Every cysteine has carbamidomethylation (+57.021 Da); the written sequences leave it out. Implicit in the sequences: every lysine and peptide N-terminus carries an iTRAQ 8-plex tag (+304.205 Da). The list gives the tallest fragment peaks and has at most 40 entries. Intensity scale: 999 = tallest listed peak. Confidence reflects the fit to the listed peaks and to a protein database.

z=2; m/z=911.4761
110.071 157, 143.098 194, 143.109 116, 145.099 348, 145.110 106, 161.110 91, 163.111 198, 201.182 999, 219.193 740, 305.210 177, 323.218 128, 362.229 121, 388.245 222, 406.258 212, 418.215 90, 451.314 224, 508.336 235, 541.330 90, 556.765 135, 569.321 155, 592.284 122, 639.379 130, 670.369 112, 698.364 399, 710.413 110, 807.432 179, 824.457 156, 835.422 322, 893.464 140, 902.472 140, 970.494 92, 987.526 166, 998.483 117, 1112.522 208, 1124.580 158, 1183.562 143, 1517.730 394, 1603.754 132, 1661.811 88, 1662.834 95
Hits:
#1 TYEHYNAMGK - 0.99
Precursor error: +2.0 ppm
Backbone bonds with an ion: 9 of 9
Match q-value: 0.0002
Species: Penaeus vannamei
Measured neutral mass: 1820.938 Da
Residues the ladder does not order: none
What each peak is: y1 (451.31) | y2 (508.34) | y3 (639.38) | y4 (710.41) | y5 (824.46) | y6 (987.53) | y7 (1124.58) | b1 (406.26) | b2 (569.32) | b3 (698.36) | b4 (835.42) | b5 (998.48) | b6 (1112.52) | b6++ (556.77) | b7 (1183.56) | b7++ (592.28) | y5-NH3 (807.43) | y6-NH3 (970.49) | a2 (541.33) | a3 (670.37) | precursor-H2O++ (902.47) | H immonium (110.07) | cleaved tag (305.21)

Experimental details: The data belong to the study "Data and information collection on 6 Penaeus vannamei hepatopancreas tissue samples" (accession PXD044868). Origin (species): Penaeus vannamei. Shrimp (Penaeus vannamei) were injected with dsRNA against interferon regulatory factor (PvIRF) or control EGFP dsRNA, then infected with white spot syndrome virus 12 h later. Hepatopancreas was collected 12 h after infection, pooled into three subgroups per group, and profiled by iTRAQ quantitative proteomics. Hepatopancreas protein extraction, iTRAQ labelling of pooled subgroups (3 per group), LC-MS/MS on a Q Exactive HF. The proteins were cleaved with trypsin. MS instrument: Q Exactive HF.